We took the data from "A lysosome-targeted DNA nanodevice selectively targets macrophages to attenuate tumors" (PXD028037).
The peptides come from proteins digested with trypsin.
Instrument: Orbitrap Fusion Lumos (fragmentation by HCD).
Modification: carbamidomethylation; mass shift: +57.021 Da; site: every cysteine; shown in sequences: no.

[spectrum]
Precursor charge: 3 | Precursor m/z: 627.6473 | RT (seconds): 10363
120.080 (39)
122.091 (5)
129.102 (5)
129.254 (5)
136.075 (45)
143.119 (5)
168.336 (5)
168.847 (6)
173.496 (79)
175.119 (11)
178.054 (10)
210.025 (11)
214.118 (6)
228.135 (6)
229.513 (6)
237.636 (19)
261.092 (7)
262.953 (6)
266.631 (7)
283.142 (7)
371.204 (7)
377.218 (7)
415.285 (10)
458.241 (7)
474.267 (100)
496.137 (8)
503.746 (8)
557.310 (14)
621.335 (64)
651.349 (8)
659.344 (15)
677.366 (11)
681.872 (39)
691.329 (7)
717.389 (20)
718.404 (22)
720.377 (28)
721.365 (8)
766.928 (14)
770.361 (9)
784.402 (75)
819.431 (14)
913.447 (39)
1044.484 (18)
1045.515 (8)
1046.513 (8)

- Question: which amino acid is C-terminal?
  Arginine (R).

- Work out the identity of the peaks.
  {"y1 +R": 175.119, "y3 +TT": 377.218, "y4 +P": 474.267, "y4++": 237.636, "y5 +F": 621.335, "y6 +Y": 784.402, "y7 +E": 913.447, "y8 +M": 1044.484, "b5": 651.349, "b3-H2O": 371.204, "b6-H2O": 720.377, "int(ME)": 261.092, "imm F": 120.080, "imm Y": 136.075}

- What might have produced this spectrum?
  #1 QFIYVSVMEYFPTTR - 99%

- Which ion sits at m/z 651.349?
  Peak m/z 651.349 -> b5: the first 5 residues (QFIYV), charge 1+.

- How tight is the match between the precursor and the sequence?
  Computed m/z 627.6466, giving +1.2 ppm error.

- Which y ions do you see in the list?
  y1, y3, y4, y5, y6, y7 and y8.